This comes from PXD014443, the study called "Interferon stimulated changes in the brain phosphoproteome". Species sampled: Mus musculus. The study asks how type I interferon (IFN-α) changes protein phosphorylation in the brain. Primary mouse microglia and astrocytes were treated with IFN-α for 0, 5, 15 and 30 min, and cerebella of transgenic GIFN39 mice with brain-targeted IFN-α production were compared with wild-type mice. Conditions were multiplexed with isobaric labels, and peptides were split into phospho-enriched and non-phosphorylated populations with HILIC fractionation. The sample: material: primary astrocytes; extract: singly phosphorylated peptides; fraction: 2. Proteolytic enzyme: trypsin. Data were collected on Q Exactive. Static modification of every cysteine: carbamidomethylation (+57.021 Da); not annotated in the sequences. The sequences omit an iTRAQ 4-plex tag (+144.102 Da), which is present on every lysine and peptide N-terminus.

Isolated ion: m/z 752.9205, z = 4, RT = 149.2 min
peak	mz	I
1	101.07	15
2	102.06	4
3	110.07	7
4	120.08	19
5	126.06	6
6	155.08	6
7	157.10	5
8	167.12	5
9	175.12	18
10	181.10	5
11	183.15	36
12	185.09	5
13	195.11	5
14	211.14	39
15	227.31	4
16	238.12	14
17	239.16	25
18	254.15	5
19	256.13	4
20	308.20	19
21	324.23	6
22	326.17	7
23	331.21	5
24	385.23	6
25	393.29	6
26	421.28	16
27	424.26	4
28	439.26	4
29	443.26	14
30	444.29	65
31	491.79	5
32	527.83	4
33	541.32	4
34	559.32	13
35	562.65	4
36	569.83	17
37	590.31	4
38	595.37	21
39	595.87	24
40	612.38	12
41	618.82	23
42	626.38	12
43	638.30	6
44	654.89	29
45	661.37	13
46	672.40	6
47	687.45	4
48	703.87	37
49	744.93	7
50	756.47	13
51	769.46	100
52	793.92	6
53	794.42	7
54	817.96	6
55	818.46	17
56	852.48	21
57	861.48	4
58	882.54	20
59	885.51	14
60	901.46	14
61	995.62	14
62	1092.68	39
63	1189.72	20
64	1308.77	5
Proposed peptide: KRNS(ph)EPVGLGPTQSPPLLPLDLGVR
Estimated confidence: very strong
PTMs: phosphorylation on S4 | Molecular formula: C125[13C]6H223N36[15N]2O40P | Matched intensity: 83% | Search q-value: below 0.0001 | Protein: FH2 domain-containing protein 1 (Fhdc1, Q3ULZ2) | Protein positions: 642-666
Interpreted peaks: imm(Q) 101.07; imm(E) 102.06; GP internal 155.08; VG internal 157.10; PP-28 internal 167.12; y1 175.12; PL-28 internal 183.15; SP internal 185.09; PP internal 195.11; PL internal 211.14; GPT-18 internal 238.12; PVG internal 254.15; GPT internal 256.13; PPL internal 308.20; PLL internal 324.23; EPV internal 326.17; y3 331.21; y7(2+) 385.23; PPLL internal 421.28; PVGLG internal 424.26; LPLD internal 439.26; b5-98(2+) 443.26; y4 444.29; b6-98(2+) 491.79; y5 559.32; b8-98(2+) 569.83; b7(2+) 590.31; y11(2+) 595.37; y11(2+) 13C 595.87; b8(2+) 618.82; b9-98(2+) 626.38; b10-98(2+) 654.89; y6 672.40; b3 687.45; b10(2+) 703.87; y14-17(2+) 744.93; b4-98 756.47; y7 769.46; b12-18(2+) 793.92; b12-18(2+) 13C 794.42; b13-98(2+) 817.96; b14-98(2+) 861.48; y8 882.54; b5-98 885.51; b14-18(2+) 901.46; y9 995.62; y10 1092.68; y11 1189.72; b10-98 1308.77